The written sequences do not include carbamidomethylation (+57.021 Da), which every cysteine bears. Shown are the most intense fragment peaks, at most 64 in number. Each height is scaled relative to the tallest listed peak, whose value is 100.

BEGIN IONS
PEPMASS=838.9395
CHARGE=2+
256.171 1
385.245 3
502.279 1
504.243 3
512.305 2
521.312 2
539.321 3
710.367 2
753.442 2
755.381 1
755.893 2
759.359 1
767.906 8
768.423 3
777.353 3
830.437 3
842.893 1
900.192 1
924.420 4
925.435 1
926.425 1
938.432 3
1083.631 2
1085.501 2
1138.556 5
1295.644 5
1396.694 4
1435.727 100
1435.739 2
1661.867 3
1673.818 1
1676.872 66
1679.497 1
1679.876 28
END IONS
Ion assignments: 504.243 (y5), 512.305 (internal PSIK[+86.0368]), 521.312 (b6-18), 539.321 (b6), 753.442 (b7), 759.359 (y7-18), 767.906 (y13^2), 777.353 (y7), 830.437 (p-17^2), 924.420 (y8), 1138.556 (y9), 1435.727 (y12), 1676.872 (p)
Peptide: AAVPSIK[+86.0368]FCLDNGAK, probability 0.40
Neutral mass: 1675.864 Da

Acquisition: The sample was taken from Mus musculus. Digestion enzyme: trypsin. Mass spectrometer: timsTOF Pro. Multiply charged fragments may be listed at their singly charged m/z, since the data were charge-deconvoluted.